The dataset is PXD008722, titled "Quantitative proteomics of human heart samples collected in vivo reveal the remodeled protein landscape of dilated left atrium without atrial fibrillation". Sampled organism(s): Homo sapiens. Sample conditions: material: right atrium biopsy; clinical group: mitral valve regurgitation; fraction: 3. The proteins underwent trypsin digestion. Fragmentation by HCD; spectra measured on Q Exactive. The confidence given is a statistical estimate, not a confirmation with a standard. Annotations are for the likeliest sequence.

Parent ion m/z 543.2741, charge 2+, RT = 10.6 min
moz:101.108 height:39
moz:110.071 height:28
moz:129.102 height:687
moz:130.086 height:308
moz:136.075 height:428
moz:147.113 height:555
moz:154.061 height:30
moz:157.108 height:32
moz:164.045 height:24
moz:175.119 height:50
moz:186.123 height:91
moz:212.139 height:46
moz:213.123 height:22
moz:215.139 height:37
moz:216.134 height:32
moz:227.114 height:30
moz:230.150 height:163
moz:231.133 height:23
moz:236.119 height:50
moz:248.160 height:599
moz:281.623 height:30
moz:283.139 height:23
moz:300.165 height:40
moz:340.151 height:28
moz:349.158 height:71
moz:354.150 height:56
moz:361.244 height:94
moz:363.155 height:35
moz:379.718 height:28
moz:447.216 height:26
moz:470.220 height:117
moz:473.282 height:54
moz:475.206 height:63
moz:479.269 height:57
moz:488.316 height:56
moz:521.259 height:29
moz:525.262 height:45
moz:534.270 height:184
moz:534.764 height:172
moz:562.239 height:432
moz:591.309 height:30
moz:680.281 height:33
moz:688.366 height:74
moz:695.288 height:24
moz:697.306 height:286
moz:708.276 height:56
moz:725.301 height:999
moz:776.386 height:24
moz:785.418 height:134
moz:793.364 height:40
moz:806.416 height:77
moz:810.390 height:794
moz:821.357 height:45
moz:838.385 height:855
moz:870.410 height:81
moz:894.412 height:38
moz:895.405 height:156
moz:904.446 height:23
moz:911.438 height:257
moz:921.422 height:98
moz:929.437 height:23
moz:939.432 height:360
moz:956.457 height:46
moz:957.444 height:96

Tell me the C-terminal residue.
K = lysine.

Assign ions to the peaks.
imm. K at 101.108; y(1)-H2O at 129.102; y(1)-NH3 at 130.086; imm. Y at 136.075; y(1) at 147.113; internal LT at 215.139; y(2)-H2O at 230.150; y(2)-NH3 at 231.133; y(2) at 248.160; b(5)^2+ at 281.623; b(6)-H2O^2+ at 354.150; y(3) at 361.244; b(6)^2+ at 363.155; b(8)^2+ at 470.220; b(4) at 475.206; p-H2O^2+ at 534.270; p-NH3^2+ at 534.764; b(5) at 562.239; a(6) at 697.306; b(6)-NH3 at 708.276; b(6) at 725.301; a(7) at 810.390; b(7)-NH3 at 821.357; b(7) at 838.385; a(8) at 911.438; b(8)-H2O at 921.422; y(8) at 929.437; b(8) at 939.432

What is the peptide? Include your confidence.
#1 RGTC(cam)SYLTK (99%)

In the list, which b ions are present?
b4, b5, b6, b7 and b8.

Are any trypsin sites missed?
Total missed: 1 (after R1).

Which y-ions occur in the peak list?
y1, y2, y3 and y8.